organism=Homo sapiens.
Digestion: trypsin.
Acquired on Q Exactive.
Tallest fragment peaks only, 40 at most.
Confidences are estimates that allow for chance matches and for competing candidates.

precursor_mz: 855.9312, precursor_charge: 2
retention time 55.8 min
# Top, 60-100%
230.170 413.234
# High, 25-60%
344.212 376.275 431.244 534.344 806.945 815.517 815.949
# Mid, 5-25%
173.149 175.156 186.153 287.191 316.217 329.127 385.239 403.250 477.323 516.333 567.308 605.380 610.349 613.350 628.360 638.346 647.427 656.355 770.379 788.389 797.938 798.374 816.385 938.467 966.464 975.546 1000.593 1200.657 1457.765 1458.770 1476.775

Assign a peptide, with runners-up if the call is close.
1. [TMT6plex]-GGS[Phospho]PGAC[Carbamidomethyl]PALGTK[TMT6plex] (confident, 99%)

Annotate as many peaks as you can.
230.170 (tag ion), 287.191 (b1), 316.217 (a2), 329.127 (internal-AC[Carbamidomethyl]P), 344.212 (b2), 376.275 (y1), 413.234 (b3-98), 477.323 (y2), 516.333 (y3-18), 534.344 (y3), 567.308 (b5-98), 638.346 (b6-98), 647.427 (y4), 798.374 (b7-98), 806.945 (p-98^2+), 815.517 (y6), 966.464 (b9-98), 975.546 (y7), 1200.657 (y10)

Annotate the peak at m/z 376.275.
The peak at m/z 376.275 is the ion y1, which here means the last residue (K), charge 1+.

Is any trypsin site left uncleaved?
No site was missed.